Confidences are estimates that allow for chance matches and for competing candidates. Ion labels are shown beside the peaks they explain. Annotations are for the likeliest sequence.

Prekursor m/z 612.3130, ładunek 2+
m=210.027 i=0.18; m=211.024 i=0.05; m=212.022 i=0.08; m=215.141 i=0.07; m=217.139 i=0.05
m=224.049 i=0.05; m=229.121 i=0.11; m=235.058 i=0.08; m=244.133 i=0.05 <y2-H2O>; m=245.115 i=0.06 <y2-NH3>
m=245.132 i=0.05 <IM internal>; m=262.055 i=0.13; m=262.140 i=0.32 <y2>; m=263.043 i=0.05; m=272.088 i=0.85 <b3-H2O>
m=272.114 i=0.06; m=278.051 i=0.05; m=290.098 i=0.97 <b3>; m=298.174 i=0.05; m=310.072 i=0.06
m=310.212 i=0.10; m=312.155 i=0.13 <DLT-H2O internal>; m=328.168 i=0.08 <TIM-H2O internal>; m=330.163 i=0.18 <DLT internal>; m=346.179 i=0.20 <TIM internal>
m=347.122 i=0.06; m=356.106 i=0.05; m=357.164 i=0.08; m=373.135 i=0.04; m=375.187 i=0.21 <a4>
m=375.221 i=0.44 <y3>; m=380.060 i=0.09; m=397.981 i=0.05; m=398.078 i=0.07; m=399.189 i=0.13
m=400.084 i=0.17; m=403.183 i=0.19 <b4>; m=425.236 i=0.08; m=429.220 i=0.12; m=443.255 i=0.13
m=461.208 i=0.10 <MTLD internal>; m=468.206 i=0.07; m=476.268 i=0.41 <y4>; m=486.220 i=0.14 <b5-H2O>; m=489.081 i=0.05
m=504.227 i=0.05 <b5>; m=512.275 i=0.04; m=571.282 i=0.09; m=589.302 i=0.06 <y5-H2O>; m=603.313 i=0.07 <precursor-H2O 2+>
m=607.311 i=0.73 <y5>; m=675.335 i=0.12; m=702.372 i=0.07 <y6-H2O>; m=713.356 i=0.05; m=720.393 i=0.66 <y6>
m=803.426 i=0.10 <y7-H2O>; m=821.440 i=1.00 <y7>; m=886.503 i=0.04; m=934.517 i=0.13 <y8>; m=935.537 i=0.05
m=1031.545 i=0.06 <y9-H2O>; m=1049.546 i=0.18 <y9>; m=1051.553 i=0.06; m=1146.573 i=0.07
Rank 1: SSDLTIMTLDK, near certain, 99%
PTMs: none | Share of listed intensity explained: 72% | Backbone bonds with an ion: 8 of 10

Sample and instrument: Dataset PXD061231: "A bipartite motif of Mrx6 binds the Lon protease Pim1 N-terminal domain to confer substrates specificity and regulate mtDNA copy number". Organism of origin: Saccharomyces cerevisiae. The sample: material: mitochondria. The digestion used trypsin. Mass spectrometer used: impact II. Fragments with a clear isotope pattern were recalculated as singly charged ions.